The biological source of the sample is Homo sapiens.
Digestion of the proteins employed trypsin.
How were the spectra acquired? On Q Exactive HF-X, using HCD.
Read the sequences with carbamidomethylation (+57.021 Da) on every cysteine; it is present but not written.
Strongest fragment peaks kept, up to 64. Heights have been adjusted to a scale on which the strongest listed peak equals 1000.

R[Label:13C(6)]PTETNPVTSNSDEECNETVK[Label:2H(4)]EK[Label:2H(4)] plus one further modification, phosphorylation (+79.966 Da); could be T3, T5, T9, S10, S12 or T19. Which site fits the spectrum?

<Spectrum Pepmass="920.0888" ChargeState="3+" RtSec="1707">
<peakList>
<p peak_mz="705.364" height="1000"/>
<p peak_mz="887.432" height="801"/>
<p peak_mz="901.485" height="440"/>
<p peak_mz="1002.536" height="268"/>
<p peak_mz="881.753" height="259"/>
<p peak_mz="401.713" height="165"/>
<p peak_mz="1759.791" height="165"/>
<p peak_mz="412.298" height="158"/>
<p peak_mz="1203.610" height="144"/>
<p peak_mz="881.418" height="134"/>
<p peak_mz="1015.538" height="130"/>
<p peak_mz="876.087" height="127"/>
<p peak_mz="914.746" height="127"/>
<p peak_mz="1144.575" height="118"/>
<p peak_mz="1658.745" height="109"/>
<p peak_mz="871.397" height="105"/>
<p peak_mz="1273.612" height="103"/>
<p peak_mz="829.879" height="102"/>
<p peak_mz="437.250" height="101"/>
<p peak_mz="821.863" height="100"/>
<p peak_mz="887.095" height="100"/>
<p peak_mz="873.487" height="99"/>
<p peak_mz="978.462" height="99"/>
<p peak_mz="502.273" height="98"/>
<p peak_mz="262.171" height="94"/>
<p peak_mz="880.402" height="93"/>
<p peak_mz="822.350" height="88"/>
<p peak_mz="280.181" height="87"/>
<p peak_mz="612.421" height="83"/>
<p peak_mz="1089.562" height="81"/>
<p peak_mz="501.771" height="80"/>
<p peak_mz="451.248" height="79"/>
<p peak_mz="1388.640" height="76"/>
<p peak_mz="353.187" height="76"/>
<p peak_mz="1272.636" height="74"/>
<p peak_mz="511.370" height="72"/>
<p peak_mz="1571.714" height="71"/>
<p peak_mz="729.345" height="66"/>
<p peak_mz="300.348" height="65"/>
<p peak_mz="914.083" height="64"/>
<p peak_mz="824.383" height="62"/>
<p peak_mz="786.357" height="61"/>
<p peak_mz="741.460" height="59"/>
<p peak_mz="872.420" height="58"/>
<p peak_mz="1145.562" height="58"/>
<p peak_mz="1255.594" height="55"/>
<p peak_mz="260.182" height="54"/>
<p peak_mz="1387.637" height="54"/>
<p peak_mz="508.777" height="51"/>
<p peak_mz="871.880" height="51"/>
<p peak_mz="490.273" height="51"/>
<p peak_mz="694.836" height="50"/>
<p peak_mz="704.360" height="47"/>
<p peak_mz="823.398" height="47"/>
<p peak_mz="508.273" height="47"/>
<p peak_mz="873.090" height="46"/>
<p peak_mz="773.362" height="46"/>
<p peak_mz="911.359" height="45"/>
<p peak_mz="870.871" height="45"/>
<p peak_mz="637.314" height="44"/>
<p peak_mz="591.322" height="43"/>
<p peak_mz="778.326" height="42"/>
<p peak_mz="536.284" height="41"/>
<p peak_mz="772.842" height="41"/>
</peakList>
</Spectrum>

Ion evidence (y12(2+) at 778.326, b10 at 1089.562 and b11 at 1203.610) fits S12, not S10. Modification at S12 explains b9 at 1002.536, b10 at 1089.562 and b11 at 1203.610; modification at T9 does not. Evidence: b6 at 705.364, b8 at 901.485 and b9 at 1002.536. Fits S12. Does not fit T5. The site turns out to be S12: R[Label:13C(6)]PTETNPVTSNS[Phospho]DEECNETVK[Label:2H(4)]EK[Label:2H(4)].

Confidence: 99%
Ion assignments:
- 260.182: b2
- 262.171: y2-H2O
- 280.181: y2
- 353.187: b6(2+)
- 401.713: b7(2+)
- 412.298: y3
- 451.248: b8(2+)
- 490.273: b4
- 501.771: b9(2+)
- 502.273: b9(2+) 13C
- 508.273: y8(2+)
- 508.777: y8(2+) 13C
- 511.370: y4
- 536.284: b10-H2O(2+)
- 591.322: b5
- 612.421: y5
- 637.314: y10(2+)
- 694.836: y11(2+)
- 705.364: b6
- 729.345: y12-H3PO4(2+)
- 741.460: y6
- 778.326: y12(2+)
- 786.357: y13-H3PO4(2+)
- 829.879: y14-H3PO4(2+)
- 873.487: a8
- 880.402: y15-H3PO4(2+)
- 887.432: prec-H3PO4(3+)
- 901.485: b8
- 914.083: prec-H2O(3+)
- 978.462: y17-H3PO4(2+)
- 1002.536: b9
- 1015.538: y8
- 1089.562: b10
- 1144.575: y9
- 1203.610: b11
- 1272.636: b12-H3PO4
- 1273.612: y10
- 1388.640: y11
- 1571.714: y13-H3PO4
- 1658.745: y14-H3PO4
- 1759.791: y15-H3PO4